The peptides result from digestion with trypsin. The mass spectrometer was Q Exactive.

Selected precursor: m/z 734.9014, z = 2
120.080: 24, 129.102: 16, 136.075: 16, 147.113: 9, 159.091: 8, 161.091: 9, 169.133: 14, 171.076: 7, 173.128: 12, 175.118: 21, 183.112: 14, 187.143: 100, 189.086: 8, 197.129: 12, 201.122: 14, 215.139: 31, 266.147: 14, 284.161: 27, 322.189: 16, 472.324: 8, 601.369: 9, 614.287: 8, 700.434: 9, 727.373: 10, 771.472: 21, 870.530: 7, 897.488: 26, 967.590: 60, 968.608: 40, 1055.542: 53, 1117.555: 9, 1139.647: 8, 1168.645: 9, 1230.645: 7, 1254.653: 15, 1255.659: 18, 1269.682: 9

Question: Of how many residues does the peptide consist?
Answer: Residues: 14.

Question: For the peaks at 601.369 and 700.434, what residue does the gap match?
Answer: The interval measures 99.065 and matches valine (V), residue mass 99.068.

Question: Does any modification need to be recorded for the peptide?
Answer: No, none.

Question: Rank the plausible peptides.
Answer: TLDGDPVAVEALLR, very high

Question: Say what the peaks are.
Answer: 175.118 (y1), 187.143 (a2), 197.129 (b2-H2O), 215.139 (b2), 472.324 (y4), 601.369 (y5), 700.434 (y6), 771.472 (y7), 870.530 (y8), 967.590 (y9), 1139.647 (y11), 1254.653 (y12), 1255.659 (y12 13C)

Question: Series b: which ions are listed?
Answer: b2.

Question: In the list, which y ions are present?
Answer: y1, y4, y5, y6, y7, y8, y9, y11 and y12.

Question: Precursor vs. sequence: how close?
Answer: The m/z calculates to 734.9039, so the error is -3.4 ppm.